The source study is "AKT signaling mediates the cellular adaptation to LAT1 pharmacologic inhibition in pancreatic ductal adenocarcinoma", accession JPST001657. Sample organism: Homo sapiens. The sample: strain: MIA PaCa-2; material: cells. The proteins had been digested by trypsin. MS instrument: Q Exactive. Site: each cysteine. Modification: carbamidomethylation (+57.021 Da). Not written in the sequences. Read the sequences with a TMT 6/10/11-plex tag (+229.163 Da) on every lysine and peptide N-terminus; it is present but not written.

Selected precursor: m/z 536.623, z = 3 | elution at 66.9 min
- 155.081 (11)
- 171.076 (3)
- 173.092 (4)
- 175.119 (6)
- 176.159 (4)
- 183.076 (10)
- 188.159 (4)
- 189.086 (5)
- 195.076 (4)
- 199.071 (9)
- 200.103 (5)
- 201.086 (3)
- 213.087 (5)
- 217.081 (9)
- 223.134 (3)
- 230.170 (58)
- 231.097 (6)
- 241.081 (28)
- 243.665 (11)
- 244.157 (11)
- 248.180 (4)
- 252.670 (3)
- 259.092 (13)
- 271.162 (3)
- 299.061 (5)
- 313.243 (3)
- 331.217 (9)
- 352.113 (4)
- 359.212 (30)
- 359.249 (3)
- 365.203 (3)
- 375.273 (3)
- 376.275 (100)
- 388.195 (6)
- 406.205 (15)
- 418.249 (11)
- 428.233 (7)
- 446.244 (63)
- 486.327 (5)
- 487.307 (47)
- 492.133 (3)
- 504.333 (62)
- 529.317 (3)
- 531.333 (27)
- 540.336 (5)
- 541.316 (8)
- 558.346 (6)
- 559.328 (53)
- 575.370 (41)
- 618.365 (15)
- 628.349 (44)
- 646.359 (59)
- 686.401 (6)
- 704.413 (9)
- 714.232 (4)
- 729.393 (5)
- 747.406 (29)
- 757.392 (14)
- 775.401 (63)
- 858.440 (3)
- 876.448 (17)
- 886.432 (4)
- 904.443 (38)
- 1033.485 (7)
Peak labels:
376.275	y1+
446.244	b2+
775.401	b5+
504.333	y2+
646.359	b4+
230.170	cleaved tag
559.328	b3+
487.307	y2-NH3+
628.349	b4-H2O+
575.370	y3+
904.443	b6+
359.212	b1+
747.406	a5+
241.081	int(EE-H2O)
531.333	a3+
876.448	a6+
618.365	a4+
757.392	b5-H2O+
259.092	int(EE)
418.249	a2+
244.157	y2-NH3++
183.076	int(EA-H2O)
331.217	a1+
217.081	int(SE)
199.071	int(SE-H2O)
704.413	y4+
541.316	b3-H2O+
428.233	b2-H2O+
1033.485	b7+
686.401	y4-H2O+
558.346	y3-NH3+
231.097	int(EE-CO)
189.086	int(SE-CO)
200.103	int(AQ)
173.092	int(EA-CO)
886.432	b6-H2O+
359.249	y1-NH3+
201.086	int(EA)
252.670	y2++
Best hit: ESLSEEEAQK
Assignment confidence: 99%
Mods: only the fixed ones | Chemical formula: C62[13C]8H116N14[15N]2O26 | Theoretical neutral mass: 1606.8456 Da | Share of listed intensity explained: 89% | Precursor neutral mass: 1606.847 Da | Stretches of unproven order: none